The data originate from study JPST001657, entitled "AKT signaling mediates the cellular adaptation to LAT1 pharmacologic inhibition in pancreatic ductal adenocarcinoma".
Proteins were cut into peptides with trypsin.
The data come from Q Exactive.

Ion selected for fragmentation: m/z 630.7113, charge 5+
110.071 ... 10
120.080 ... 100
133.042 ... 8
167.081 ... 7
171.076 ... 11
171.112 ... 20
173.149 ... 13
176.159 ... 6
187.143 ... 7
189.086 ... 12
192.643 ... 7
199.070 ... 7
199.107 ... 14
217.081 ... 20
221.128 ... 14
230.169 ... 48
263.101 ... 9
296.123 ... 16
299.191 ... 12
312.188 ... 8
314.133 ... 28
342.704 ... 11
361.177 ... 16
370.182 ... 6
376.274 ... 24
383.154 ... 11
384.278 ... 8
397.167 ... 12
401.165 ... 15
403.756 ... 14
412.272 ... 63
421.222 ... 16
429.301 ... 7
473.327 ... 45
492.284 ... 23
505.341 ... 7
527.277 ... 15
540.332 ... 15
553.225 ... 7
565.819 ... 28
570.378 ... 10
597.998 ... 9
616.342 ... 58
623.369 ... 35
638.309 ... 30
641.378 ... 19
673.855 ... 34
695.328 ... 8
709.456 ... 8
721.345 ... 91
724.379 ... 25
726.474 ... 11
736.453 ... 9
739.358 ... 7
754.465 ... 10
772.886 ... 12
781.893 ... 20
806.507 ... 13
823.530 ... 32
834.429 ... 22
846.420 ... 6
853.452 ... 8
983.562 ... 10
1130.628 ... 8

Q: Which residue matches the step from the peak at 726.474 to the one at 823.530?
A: The spacing of 97.056 matches proline (P), whose residue mass is 97.053.

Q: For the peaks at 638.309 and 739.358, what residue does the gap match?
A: The step is 101.049; threonine (T) has residue mass 101.048 and matches it.

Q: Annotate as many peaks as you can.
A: {"120.080": "imm(F)", "133.042": "imm(C(cam))", "171.076": "ST-H2O internal", "171.112": "PT-CO internal", "189.086": "ST internal", "199.070": "TD-H2O internal", "199.107": "PT internal", "217.081": "TD internal", "230.169": "cleaved tag", "263.101": "FD internal", "296.123": "PTD-H2O internal", "312.188": "TLP internal", "314.133": "PTD internal", "376.274": "y1", "397.167": "b1", "401.165": "PTDS internal", "403.756": "y5-NH3²⁺", "412.272": "y5²⁺", "473.327": "y2", "492.284": "y6²⁺", "540.332": "b3-H3PO4", "565.819": "y7²⁺", "616.342": "y8²⁺", "638.309": "b3", "641.378": "b4-H3PO4", "673.855": "y9²⁺", "709.456": "y4-NH3", "721.345": "b4-H2O", "724.379": "y10²⁺", "726.474": "y4", "739.358": "b4", "754.465": "b5-H3PO4", "772.886": "y11-H2O²⁺", "781.893": "y11²⁺", "806.507": "y5-NH3", "823.530": "y5", "834.429": "b5-H2O", "846.420": "y12-H2O²⁺", "983.562": "y6", "1130.628": "y7"}

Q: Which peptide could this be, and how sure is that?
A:
  (tmt)-S(ph)LQTLPTDSSTFDTDTFC(cam)PPRPK(tmt)	firm

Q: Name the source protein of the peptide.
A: Mitochondrial dynamics protein MIEF1 (MIEF1, Q9NQG6), residues 94 to 116.